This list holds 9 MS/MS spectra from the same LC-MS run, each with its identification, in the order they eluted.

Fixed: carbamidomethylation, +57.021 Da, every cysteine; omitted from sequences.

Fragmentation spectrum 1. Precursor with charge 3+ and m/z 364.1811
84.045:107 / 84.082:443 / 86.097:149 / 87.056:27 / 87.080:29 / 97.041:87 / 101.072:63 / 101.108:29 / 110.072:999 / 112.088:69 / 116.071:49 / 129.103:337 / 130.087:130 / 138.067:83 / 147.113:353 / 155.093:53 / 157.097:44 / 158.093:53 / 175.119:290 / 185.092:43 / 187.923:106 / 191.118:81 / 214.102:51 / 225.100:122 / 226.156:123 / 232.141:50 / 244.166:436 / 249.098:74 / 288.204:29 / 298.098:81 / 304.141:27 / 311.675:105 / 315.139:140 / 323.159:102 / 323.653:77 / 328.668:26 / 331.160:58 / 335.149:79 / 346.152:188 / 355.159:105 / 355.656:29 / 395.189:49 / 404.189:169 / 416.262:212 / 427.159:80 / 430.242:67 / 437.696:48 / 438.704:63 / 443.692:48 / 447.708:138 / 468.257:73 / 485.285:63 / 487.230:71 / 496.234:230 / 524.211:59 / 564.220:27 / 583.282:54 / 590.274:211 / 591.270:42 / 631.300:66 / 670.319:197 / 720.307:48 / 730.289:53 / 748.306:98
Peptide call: VPSHSDSHPK - 0.99
Marked peaks: [(84.082, "imm K-NH3"), (101.108, "imm K"), (110.072, "imm H"), (129.103, "y1-H2O"), (130.087, "y1-NH3"), (147.113, "y1"), (191.118, "y3²⁺"), (226.156, "y2-H2O"), (244.166, "y2"), (331.160, "y9³⁺"), (355.656, "b7²⁺"), (395.189, "y7-H2O²⁺"), (404.189, "y7²⁺"), (427.159, "internal SHSD"), (438.704, "y8-H2O²⁺"), (447.708, "y8²⁺"), (468.257, "y4"), (487.230, "y9-H2O²⁺"), (496.234, "y9²⁺"), (524.211, "internal PSHSD"), (583.282, "y5"), (670.319, "y6")]

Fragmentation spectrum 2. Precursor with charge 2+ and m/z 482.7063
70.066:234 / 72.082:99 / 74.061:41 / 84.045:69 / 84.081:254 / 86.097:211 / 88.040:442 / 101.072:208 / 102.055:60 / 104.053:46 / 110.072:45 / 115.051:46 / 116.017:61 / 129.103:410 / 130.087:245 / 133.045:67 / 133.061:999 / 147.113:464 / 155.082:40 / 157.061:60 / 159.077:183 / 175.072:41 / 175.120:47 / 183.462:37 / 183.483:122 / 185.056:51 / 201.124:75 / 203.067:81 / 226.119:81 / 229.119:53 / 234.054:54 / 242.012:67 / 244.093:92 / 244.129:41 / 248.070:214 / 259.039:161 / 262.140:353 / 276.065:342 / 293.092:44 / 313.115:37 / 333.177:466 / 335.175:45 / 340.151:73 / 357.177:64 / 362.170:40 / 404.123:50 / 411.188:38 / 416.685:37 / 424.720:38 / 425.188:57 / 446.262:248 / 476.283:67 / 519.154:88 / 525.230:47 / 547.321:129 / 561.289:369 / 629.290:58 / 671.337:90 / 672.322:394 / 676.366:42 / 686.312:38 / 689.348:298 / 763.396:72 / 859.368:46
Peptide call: DCQDIAN[+0.9840]K - 0.99
Marked peaks: [(84.045, "imm Q-NH3"), (84.081, "imm K-NH3"), (86.097, "imm L/I"), (88.040, "a1"), (101.072, "imm Q"), (129.103, "y1-H2O"), (130.087, "y1-NH3"), (133.045, "imm C(cam)"), (147.113, "y1"), (201.124, "internal DI-CO"), (229.119, "internal DI"), (244.093, "internal QD"), (244.129, "y2-H2O"), (248.070, "a2"), (262.140, "y2"), (276.065, "b2"), (333.177, "y3"), (357.177, "internal QDI"), (404.123, "b3"), (425.188, "y7²⁺"), (446.262, "y4"), (519.154, "b4"), (561.289, "y5"), (671.337, "y6-H2O"), (672.322, "y6-NH3"), (689.348, "y6")]

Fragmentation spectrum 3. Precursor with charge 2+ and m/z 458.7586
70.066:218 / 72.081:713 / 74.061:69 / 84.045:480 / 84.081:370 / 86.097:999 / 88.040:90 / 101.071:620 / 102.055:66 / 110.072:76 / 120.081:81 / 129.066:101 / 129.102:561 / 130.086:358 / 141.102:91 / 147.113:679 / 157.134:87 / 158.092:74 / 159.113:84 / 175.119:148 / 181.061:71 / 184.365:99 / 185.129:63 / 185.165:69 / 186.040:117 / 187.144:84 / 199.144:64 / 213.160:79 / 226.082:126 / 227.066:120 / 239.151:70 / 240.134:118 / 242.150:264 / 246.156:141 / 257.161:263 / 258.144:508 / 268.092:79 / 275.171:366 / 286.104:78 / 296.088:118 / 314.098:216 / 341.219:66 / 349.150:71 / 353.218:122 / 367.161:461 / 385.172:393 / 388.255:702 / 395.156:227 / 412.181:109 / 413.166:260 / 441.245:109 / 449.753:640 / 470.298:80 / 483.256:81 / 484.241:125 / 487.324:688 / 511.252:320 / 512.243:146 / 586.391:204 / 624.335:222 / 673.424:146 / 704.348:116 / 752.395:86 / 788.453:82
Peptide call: QN[+0.9840]SVVLQK - 0.99
Marked peaks: [(72.081, "imm V"), (84.045, "imm Q-NH3"), (84.081, "imm K-NH3"), (86.097, "imm L/I"), (101.071, "a1"), (129.102, "y1-H2O"), (130.086, "y1-NH3"), (147.113, "y1"), (185.165, "internal VL-CO"), (199.144, "internal VV"), (213.160, "internal VL"), (226.082, "b2-H2O"), (227.066, "b2-NH3"), (242.150, "internal LQ"), (257.161, "y2-H2O"), (258.144, "y2-NH3"), (275.171, "y2"), (314.098, "b3-NH3"), (341.219, "internal VLQ"), (388.255, "y3"), (412.181, "b4-H2O"), (413.166, "b4-NH3"), (449.753, "p-H2O²⁺"), (470.298, "y4-NH3"), (487.324, "y4"), (511.252, "b5-H2O"), (586.391, "y5"), (624.335, "b6-H2O"), (673.424, "y6"), (752.395, "b7-H2O"), (788.453, "y7")]

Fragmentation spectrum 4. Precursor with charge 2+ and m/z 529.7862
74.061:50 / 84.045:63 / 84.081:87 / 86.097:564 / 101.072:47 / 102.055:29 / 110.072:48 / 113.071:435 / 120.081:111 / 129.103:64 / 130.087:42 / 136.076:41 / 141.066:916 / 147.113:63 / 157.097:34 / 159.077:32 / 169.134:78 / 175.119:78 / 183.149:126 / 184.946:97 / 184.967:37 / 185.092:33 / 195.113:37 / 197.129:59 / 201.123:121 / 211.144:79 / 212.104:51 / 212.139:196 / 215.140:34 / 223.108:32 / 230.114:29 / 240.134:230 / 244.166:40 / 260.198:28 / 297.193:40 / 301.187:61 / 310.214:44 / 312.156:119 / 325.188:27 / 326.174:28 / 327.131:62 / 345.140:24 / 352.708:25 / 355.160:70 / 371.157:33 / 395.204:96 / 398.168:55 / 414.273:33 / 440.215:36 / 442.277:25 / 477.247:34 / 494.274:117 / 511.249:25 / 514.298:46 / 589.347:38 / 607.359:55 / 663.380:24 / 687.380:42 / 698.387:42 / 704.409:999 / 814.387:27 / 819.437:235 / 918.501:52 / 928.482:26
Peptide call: [+43.0058]-PVDPIVGYR - 0.99
Marked peaks: [(86.097, "imm L/I"), (113.071, "a1"), (129.103, "internal VG-CO"), (136.076, "imm Y"), (141.066, "b1"), (157.097, "internal VG"), (175.119, "y1"), (183.149, "internal PI-CO"), (211.144, "internal PI"), (212.139, "a2"), (240.134, "b2"), (310.214, "internal PIV"), (312.156, "internal VDP"), (326.174, "internal DPI"), (352.708, "y6²⁺"), (355.160, "b3"), (395.204, "y3"), (477.247, "y4-NH3"), (494.274, "y4"), (607.359, "y5"), (687.380, "y6-NH3"), (704.409, "y6"), (819.437, "y7"), (918.501, "y8")]

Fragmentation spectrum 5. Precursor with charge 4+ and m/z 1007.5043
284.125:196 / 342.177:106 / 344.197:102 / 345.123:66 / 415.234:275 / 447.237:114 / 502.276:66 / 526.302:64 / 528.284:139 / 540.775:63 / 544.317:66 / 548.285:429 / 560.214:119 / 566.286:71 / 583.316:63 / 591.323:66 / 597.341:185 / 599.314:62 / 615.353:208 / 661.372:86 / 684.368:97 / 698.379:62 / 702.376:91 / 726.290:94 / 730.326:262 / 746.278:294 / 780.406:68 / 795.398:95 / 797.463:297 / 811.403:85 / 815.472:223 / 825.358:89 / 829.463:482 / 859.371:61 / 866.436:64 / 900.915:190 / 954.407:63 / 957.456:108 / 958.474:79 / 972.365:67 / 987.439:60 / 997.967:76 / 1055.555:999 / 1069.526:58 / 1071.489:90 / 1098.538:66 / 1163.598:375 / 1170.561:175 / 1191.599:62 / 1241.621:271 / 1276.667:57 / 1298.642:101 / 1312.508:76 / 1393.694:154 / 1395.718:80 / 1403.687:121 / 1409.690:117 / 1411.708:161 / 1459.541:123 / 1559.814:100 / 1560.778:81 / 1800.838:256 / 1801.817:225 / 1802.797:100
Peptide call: VTPVFASIPSDTTVEVGANVQLPCSSQGEPEPAITWNK isolated at M+1 - 0.90
Marked peaks: [(284.125, "internal GEP"), (342.177, "internal NVQ"), (344.197, "internal PVF"), (345.123, "internal PCS"), (415.234, "y7²⁺"), (447.237, "y3"), (526.302, "b5-H2O"), (528.284, "y9²⁺"), (544.317, "b5"), (548.285, "y4"), (560.214, "internal PCSSQ"), (597.341, "b6-H2O"), (615.353, "b6"), (661.372, "y5"), (684.368, "b7-H2O"), (702.376, "b7"), (797.463, "b8-H2O"), (815.472, "b8"), (829.463, "y7"), (900.915, "y16²⁺"), (957.456, "y17²⁺"), (1055.555, "y9"), (1241.621, "y11"), (1800.838, "y16")]

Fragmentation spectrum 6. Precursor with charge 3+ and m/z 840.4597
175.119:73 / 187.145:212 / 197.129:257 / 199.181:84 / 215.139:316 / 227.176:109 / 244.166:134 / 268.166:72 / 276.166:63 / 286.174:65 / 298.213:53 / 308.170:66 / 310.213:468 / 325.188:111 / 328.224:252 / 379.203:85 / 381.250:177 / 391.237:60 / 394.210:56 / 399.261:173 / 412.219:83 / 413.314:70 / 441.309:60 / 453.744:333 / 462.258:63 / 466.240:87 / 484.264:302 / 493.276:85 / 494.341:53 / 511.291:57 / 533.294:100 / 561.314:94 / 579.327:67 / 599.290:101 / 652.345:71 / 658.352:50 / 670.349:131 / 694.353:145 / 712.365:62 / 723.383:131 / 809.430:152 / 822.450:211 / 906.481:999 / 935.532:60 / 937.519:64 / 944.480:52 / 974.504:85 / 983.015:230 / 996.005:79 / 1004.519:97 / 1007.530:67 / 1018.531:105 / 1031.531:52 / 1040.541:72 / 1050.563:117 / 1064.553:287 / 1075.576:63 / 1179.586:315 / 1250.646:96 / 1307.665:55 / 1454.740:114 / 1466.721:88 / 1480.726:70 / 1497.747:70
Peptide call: LTLLAPLNSVFK[+43.0058]DGTPPIDAHTR - 0.90; alternatively [+43.0058]-LTLLAPLNSVFKDGTPPIDAHTR - 0.10
The site of the modification is ambiguous.
Marked peaks under the best match: [(175.119, "y1"), (187.145, "a2"), (197.129, "b2-H2O"), (199.181, "internal LL-CO"), (215.139, "b2"), (227.176, "internal LL"), (276.166, "y2"), (298.213, "internal LLA"), (310.213, "b3-H2O"), (325.188, "internal PLN"), (328.224, "b3"), (399.261, "internal TLLA"), (412.219, "internal PLNS"), (413.314, "a4"), (441.309, "b4"), (453.744, "y8²⁺"), (484.264, "y4"), (511.291, "internal PLNSV"), (599.290, "y5"), (658.352, "internal PLNSVF"), (809.430, "y7"), (906.481, "y8"), (996.005, "y18-NH3²⁺"), (1004.519, "y18²⁺"), (1007.530, "y9"), (1031.531, "y19-NH3²⁺"), (1064.553, "y10"), (1179.586, "y11"), (1480.726, "y13-NH3"), (1497.747, "y13")]

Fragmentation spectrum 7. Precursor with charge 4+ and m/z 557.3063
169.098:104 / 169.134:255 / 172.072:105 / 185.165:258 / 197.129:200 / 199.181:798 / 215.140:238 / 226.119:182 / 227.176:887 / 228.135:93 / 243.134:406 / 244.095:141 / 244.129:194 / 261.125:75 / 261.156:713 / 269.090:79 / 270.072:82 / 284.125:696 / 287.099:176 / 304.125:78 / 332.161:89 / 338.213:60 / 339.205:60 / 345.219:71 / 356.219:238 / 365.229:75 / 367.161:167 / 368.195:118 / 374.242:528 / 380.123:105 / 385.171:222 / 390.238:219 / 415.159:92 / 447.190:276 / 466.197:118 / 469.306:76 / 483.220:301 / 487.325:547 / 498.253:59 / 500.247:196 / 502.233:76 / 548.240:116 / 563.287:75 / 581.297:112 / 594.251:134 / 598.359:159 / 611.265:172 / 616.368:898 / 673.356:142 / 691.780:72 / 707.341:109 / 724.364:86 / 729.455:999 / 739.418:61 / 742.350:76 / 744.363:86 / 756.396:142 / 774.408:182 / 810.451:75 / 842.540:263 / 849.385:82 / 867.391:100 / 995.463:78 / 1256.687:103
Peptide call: LLYPADTPVGNDQLLEILNK - 0.99
Marked peaks: [(169.098, "internal PA"), (169.134, "internal PV-CO"), (172.072, "internal GN"), (197.129, "internal PV"), (199.181, "a2"), (215.140, "internal LE-CO"), (227.176, "b2"), (228.135, "internal LN"), (243.134, "internal LE"), (244.095, "internal DQ"), (244.129, "y2-NH3"), (261.125, "internal YP"), (261.156, "y2"), (284.125, "internal PAD"), (287.099, "internal GND"), (332.161, "internal YPA"), (356.219, "internal LLE"), (365.229, "y6²⁺"), (368.195, "internal PVGN"), (374.242, "y3"), (385.171, "internal PADT"), (390.238, "b3"), (415.159, "internal GNDQ"), (447.190, "internal YPAD"), (469.306, "internal LLEI"), (483.220, "internal PVGND"), (487.325, "y4"), (581.297, "internal PADTPV"), (598.359, "y5-H2O"), (616.368, "y5"), (673.356, "b6"), (729.455, "y6"), (756.396, "b7-H2O"), (774.408, "b7"), (842.540, "y7"), (1256.687, "y11")]

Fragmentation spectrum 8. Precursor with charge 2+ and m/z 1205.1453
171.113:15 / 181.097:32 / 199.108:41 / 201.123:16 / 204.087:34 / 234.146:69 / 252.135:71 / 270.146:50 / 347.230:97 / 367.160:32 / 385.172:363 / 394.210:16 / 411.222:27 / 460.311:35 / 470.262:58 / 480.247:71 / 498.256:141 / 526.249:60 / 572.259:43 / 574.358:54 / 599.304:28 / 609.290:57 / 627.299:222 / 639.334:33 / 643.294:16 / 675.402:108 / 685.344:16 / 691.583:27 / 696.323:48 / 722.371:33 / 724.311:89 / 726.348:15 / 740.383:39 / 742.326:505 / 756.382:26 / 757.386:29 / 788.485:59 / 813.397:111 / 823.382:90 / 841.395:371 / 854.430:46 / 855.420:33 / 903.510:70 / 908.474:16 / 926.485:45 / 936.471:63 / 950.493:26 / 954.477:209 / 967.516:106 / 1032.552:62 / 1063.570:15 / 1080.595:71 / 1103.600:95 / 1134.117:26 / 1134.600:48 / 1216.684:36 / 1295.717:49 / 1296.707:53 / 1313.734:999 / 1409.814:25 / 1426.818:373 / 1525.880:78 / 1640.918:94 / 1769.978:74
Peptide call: [+43.0058]-VPTADLEDVLPLAEDITNILSK - 0.99
Marked peaks: [(171.113, "internal PT-CO"), (181.097, "internal PT-H2O"), (199.108, "internal PT"), (201.123, "internal LS"), (234.146, "y2"), (252.135, "internal PTA-H2O"), (270.146, "internal PTA"), (347.230, "y3"), (385.172, "internal PTAD"), (394.210, "b4-H2O"), (411.222, "internal PLAE"), (460.311, "y4"), (498.256, "internal PTADL"), (526.249, "internal PLAED"), (574.358, "y5"), (627.299, "internal PTADLE"), (639.334, "internal PLAEDI"), (675.402, "y6"), (788.485, "y7"), (903.510, "y8"), (1032.552, "y9"), (1103.600, "y10"), (1134.117, "y21²⁺"), (1216.684, "y11"), (1295.717, "y12-H2O"), (1296.707, "y12-NH3"), (1313.734, "y12"), (1409.814, "y13-NH3"), (1426.818, "y13"), (1525.880, "y14"), (1640.918, "y15"), (1769.978, "y16")]

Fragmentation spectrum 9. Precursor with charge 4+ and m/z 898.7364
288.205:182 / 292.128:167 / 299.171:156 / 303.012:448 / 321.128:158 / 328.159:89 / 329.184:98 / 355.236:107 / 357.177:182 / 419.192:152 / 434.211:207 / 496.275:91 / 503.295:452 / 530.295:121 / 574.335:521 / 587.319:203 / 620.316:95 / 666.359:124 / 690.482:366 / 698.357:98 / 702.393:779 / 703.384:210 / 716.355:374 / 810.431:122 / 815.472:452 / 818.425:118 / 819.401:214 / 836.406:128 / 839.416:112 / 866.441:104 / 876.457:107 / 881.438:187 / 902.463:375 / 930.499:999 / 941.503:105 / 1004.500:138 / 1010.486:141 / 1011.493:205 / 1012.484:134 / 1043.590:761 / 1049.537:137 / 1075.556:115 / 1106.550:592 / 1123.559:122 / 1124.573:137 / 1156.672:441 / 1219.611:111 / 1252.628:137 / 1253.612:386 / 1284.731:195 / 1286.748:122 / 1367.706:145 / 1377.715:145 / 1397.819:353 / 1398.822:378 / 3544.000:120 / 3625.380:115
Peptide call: AYTTQSLASVAYQINALANNVLQLLDIQASQLR isolated at M+1 - 0.90
Marked peaks: [(288.205, "y2"), (292.128, "internal YQ"), (299.171, "internal INA"), (329.184, "internal QSL"), (355.236, "internal LQL"), (357.177, "internal DIQ"), (419.192, "b4-H2O"), (503.295, "y4"), (574.335, "y5"), (702.393, "y6"), (815.472, "y7"), (819.401, "b8-NH3"), (836.406, "b8"), (930.499, "y8"), (1004.500, "b10-H2O"), (1043.590, "y9"), (1075.556, "b11-H2O"), (1156.672, "y10"), (1284.731, "y11"), (1397.819, "y12"), (1398.822, "y12 isotope")]

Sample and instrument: Source organism: Homo sapiens. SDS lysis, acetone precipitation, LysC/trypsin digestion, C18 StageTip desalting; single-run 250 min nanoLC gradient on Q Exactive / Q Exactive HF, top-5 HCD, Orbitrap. Sample conditions: material: high-grade serous ovarian tumour tissue; clinical group: high-grade serous ovarian cancer. Proteins were cut into peptides with trypsin. Note that fragmentation was by HCD.